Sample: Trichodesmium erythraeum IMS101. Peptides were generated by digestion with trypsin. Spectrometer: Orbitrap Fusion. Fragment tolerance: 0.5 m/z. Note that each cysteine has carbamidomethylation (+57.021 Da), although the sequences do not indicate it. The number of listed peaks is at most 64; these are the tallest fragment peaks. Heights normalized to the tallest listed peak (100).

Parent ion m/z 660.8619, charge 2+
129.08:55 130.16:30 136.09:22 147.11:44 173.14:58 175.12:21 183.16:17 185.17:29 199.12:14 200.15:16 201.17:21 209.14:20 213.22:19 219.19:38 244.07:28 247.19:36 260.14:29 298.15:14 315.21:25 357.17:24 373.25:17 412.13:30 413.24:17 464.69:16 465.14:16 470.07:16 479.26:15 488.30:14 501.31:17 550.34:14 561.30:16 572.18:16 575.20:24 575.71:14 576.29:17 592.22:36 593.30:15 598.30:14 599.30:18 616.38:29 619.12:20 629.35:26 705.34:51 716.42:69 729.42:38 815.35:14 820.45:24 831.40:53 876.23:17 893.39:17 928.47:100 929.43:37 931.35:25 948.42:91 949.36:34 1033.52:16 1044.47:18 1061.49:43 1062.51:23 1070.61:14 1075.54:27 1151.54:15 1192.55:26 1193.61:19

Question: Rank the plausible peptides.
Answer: KGENYIQDLIK
Reliability: 99%
Not ruled out: none in contention

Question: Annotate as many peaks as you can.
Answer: b8 at 948.42, y1-18 at 129.08, b6 at 705.34, y1 at 147.11, b9 at 1061.49, y6 at 729.42, b5 at 592.22, b8 isotope at 949.36, b4-17 at 412.13, y2 at 260.14, y5 at 616.38, y10 at 1192.55, b8-17 at 931.35, b3 at 315.21, b5-17 at 575.20, b9 isotope at 1062.51, immonium Y at 136.09, y10 isotope at 1193.61, y5-17 at 599.30, b9-17 at 1044.47, y3 at 373.25, a9 at 1033.52, b5 isotope at 593.30, y4 at 488.30, b3-17 at 298.15, b7-18 at 815.35, y5-18 at 598.30

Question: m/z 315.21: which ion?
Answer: That's b3 at m/z 315.21, in other words the first 3 residues (KGE), charge 1+.

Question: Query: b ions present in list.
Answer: b3, b5, b6, b8 and b9.

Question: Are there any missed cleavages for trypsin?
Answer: Cleavage was missed after K1, for a total of 1.

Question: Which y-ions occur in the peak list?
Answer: y1, y2, y3, y4, y5, y6 and y10.